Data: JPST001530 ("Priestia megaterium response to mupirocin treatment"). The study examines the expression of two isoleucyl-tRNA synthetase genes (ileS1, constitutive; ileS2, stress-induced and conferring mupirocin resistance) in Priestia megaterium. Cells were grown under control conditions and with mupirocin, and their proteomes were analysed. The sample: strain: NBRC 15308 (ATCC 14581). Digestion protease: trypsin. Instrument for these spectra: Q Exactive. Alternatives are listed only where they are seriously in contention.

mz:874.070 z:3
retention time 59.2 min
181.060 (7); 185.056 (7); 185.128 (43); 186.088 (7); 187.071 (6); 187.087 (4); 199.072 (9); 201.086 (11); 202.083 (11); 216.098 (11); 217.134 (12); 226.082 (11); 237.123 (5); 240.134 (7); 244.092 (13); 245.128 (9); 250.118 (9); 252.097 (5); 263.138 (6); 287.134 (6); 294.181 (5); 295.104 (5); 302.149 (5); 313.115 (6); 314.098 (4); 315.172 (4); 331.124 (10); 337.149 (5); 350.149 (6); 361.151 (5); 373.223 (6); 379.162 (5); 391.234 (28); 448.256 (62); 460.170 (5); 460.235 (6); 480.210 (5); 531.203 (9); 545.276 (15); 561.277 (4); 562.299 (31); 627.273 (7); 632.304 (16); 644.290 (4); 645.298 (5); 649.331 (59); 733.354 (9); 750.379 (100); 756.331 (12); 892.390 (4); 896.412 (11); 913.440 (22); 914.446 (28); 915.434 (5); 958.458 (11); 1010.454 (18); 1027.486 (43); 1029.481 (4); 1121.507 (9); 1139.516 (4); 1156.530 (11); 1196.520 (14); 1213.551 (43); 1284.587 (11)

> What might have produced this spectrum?
IAESNEKWYTNAGENYTSNGPFK (near certain)

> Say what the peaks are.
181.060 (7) unknown; 185.056 (7) unknown; 185.128 (43) b_2; 186.088 (7) NA internal; 187.071 (6) GE internal; 187.087 (4) unknown; 199.072 (9) unknown; 201.086 (11) AE internal; 202.083 (11) SN internal; 216.098 (11) TN internal; 217.134 (12) PF-CO internal; 226.082 (11) NE-H2O internal; 237.123 (5) unknown; 240.134 (7) unknown; 244.092 (13) NE internal; 245.128 (9) PF internal; 250.118 (9) unknown; 252.097 (5) unknown; 263.138 (6) unknown; 287.134 (6) TNA internal; 294.181 (5) y_2; 295.104 (5) unknown; 302.149 (5) GPF internal; 313.115 (6) ESN-H2O internal; 314.098 (4) unknown; 315.172 (4) unknown; 331.124 (10) ESN internal; 337.149 (5) unknown; 350.149 (6) WY internal; 361.151 (5) YTN-H2O internal; 373.223 (6) y_3-H2O; 379.162 (5) YTN internal; 391.234 (28) y_3; 448.256 (62) y_4; 460.170 (5) ESNE internal; 460.235 (6) unknown; 480.210 (5) unknown; 531.203 (9) unknown; 545.276 (15) y_5-NH3; 561.277 (4) unknown; 562.299 (31) y_5; 627.273 (7) unknown; 632.304 (16) y_6-NH3; 644.290 (4) b_6; 645.298 (5) unknown; 649.331 (59) y_6; 733.354 (9) y_7-NH3; 750.379 (100) y_7; 756.331 (12) unknown; 892.390 (4) unknown; 896.412 (11) y_8-NH3; 913.440 (22) y_8; 914.446 (28) unknown; 915.434 (5) unknown; 958.458 (11) b_8; 1010.454 (18) y_9-NH3; 1027.486 (43) y_9; 1029.481 (4) unknown; 1121.507 (9) unknown; 1139.516 (4) unknown; 1156.530 (11) y_10; 1196.520 (14) y_11-NH3; 1213.551 (43) y_11; 1284.587 (11) y_12

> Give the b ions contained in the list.
b2, b6 and b8.

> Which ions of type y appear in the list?
y2, y3, y4, y5, y6, y7, y8, y9, y10, y11 and y12.

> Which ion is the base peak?
The signal at m/z 750.379 corresponds to y_7, namely the last 7 residues (TSNGPFK), charge 1+.

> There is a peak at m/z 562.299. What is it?
Assignment for m/z 562.299: y_5, i.e. the last 5 residues (NGPFK), charge 1+.